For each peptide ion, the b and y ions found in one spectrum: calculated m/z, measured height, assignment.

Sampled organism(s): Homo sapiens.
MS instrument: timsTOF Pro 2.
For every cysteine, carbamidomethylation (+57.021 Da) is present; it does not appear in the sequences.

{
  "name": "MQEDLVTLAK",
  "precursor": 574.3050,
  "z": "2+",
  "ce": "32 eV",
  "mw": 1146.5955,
  "data": {"218.150": [1107, "y2"], "260.106": [1660, "b2"], "331.234": [737, "y3"], "389.149": [1121, "b3"], "432.282": [3276, "y4"], "504.176": [780, "b4"], "531.350": [2070, "y5"], "617.260": [1007, "b5"], "644.434": [1333, "y6"], "716.328": [425, "b6"], "759.461": [5361, "y7"], "817.376": [851, "b7"], "888.504": [10000, "y8"], "1001.497": [553, "b9"], "1016.562": [1588, "y9"]}
}

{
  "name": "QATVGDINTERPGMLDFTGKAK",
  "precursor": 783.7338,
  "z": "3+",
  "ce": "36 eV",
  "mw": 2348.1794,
  "data": {"400.219": [3228, "b4"], "457.241": [5356, "b5"], "504.314": [866, "y5"], "651.382": [3386, "y6"], "660.858": [4331, "y12 2+"], "685.352": [2047, "b7"], "725.380": [787, "y13 2+"], "766.409": [5669, "y7"], "775.903": [1969, "y14 2+"], "832.925": [5435, "y15 2+"], "879.493": [3779, "y8"], "889.467": [2047, "y16 2+"], "946.980": [3464, "y17 2+"], "975.491": [10000, "y18 2+"], "1025.025": [10000, "y19 2+"], "1067.555": [3071, "y10"], "1075.549": [5591, "y20 2+"], "1111.068": [4172, "y21 2+"], "1164.608": [2126, "y11"]}
}

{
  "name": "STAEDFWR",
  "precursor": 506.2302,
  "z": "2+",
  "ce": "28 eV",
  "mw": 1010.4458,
  "data": {"260.124": [363, "b3"], "361.198": [1186, "y2"], "504.194": [544, "b5"], "508.267": [1714, "y3"], "623.294": [5898, "y4"], "752.336": [8403, "y5"], "823.373": [10000, "y6"], "837.341": [659, "b7"], "924.421": [873, "y7"]}
}

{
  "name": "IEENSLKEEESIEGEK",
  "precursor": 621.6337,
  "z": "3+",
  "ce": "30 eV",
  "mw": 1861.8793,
  "data": {"243.134": [1024, "b2"], "333.177": [1073, "y3"], "372.177": [374, "b3"], "462.219": [651, "y4"], "525.235": [1333, "y9 2+"], "536.761": [829, "b9 2+"], "573.251": [1187, "b5"], "575.304": [1642, "y5"], "589.283": [1154, "y10 2+"], "601.283": [406, "b10 2+"], "644.799": [813, "b11 2+"], "645.825": [1154, "y11 2+"], "662.336": [927, "y6"], "686.336": [1057, "b6"], "689.341": [1659, "y12 2+"], "701.341": [764, "b12 2+"], "746.362": [1041, "y13 2+"], "765.862": [1154, "b13 2+"], "791.378": [1041, "y7"], "794.373": [1236, "b14 2+"], "810.884": [6665, "y14 2+"], "814.430": [959, "b7"], "875.405": [10000, "y15 2+"], "920.421": [813, "y8"], "943.473": [845, "b8"], "1049.463": [781, "y9"], "1072.516": [1073, "b9"], "1177.558": [536, "y10"], "1201.558": [1073, "b10"], "1288.590": [1089, "b11"], "1377.674": [439, "y12"]}
}

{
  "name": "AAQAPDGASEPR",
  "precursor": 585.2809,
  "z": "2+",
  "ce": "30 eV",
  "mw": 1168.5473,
  "data": {"271.140": [2915, "b3"], "272.172": [733, "y2"], "342.177": [1327, "b4"], "401.214": [681, "y3"], "439.230": [175, "b5"], "488.246": [209, "y4"], "554.257": [1047, "b6"], "559.283": [960, "y5"], "611.278": [262, "b7"], "616.305": [1152, "y6"], "731.332": [1099, "y7"], "828.385": [10000, "y8"], "899.422": [2321, "y9"], "1027.480": [471, "y10"]}
}

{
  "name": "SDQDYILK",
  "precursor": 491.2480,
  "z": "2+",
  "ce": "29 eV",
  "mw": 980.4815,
  "data": {"260.197": [2341, "y2"], "331.125": [2590, "b3"], "373.281": [3774, "y3"], "446.152": [2617, "b4"], "536.344": [3801, "y4"], "609.215": [2039, "b5"], "651.371": [10000, "y5"], "722.299": [661, "b6"], "779.430": [9863, "y6"], "894.457": [2231, "y7"]}
}

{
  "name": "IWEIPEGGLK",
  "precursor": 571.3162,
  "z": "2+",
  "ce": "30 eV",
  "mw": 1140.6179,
  "data": {"260.197": [1956, "y2"], "300.171": [1843, "b2"], "317.218": [1871, "y3"], "374.240": [1537, "y4"], "429.213": [5557, "b3"], "503.282": [1453, "y5"], "542.297": [615, "b4"], "600.335": [3184, "y6"], "713.419": [5698, "y7"], "842.462": [10000, "y8"], "882.436": [615, "b8"], "1028.541": [4219, "y9"]}
}

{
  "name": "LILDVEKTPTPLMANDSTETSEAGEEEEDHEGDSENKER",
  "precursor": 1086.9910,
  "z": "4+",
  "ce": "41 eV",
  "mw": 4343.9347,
  "data": {"554.355": [2385, "b5"], "555.824": [5503, "b10 2+"], "660.892": [10000, "b12 2+"], "683.397": [5044, "b6"], "726.413": [2111, "b13 2+"], "761.931": [1009, "b14 2+"], "787.322": [6606, "y13 2+"], "876.466": [1193, "b16 2+"], "912.540": [1101, "b8"], "919.982": [8716, "b17 2+"], "934.422": [1284, "y8"], "970.506": [8442, "b18 2+"], "980.394": [2385, "y17 2+"], "1088.431": [4221, "y19 2+"], "1110.641": [917, "b10"], "1138.955": [4495, "y20 2+"], "1193.588": [5503, "b22 2+"], "1200.524": [6606, "y10"], "1207.693": [7612, "b11"], "1254.000": [3394, "y22 2+"], "1320.777": [4678, "b12"], "1355.029": [2018, "y24 2+"], "1447.569": [2294, "y26 2+"]}
}

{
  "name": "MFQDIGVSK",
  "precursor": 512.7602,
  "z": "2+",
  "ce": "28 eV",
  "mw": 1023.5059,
  "data": {"234.145": [1063, "y2"], "279.116": [1099, "b2"], "333.213": [991, "y3"], "390.235": [1063, "y4"], "407.175": [811, "b3"], "503.319": [1730, "y5"], "522.202": [955, "b4"], "618.346": [2542, "y6"], "635.286": [793, "b5"], "692.307": [901, "b6"], "746.404": [5029, "y7"], "893.473": [10000, "y8"]}
}